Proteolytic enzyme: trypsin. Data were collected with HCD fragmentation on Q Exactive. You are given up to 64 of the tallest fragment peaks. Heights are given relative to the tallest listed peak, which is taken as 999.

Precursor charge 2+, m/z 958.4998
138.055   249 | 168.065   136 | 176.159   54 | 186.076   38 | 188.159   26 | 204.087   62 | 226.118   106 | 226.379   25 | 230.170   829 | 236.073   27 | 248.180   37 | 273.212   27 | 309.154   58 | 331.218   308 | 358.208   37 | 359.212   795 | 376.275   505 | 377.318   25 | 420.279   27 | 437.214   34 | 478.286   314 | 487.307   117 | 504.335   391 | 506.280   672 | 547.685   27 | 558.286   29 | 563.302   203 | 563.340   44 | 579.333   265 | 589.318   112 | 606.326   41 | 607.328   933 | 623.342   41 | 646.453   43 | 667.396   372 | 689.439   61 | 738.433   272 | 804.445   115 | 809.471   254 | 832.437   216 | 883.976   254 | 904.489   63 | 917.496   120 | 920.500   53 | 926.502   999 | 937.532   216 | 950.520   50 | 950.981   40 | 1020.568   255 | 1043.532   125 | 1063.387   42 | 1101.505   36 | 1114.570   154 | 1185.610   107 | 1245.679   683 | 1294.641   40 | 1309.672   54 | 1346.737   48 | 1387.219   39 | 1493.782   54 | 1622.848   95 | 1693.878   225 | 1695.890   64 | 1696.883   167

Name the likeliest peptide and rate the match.
(tmt)-EFTPQM(ox)QAAYQK(tmt) [99%]

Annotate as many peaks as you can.
226.118 [internal PQ], 230.170 [whole tag], 331.218 [a_1], 359.212 [b_1], 376.275 [y_1], 478.286 [a_2], 487.307 [y_2-NH3], 504.335 [y_2], 506.280 [b_2], 579.333 [a_3], 589.318 [b_3-H2O], 607.328 [b_3], 667.396 [y_3], 738.433 [y_4], 804.445 [a_5], 809.471 [y_5], 832.437 [b_5], 920.500 [y_6-NH3], 926.502 [p-CH4SO++], 937.532 [y_6], 1020.568 [y_7-CH4SO], 1043.532 [b_7-CH4SO], 1114.570 [b_8-CH4SO], 1185.610 [b_9-CH4SO], 1245.679 [y_9-CH4SO], 1309.672 [y_9]

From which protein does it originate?
Hemoglobin subunit delta (HBD, P02042), residues 122 to 133.

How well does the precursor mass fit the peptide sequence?
Expected m/z 958.5030; deviation -3.4 ppm.

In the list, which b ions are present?
b1, b2, b3 and b5.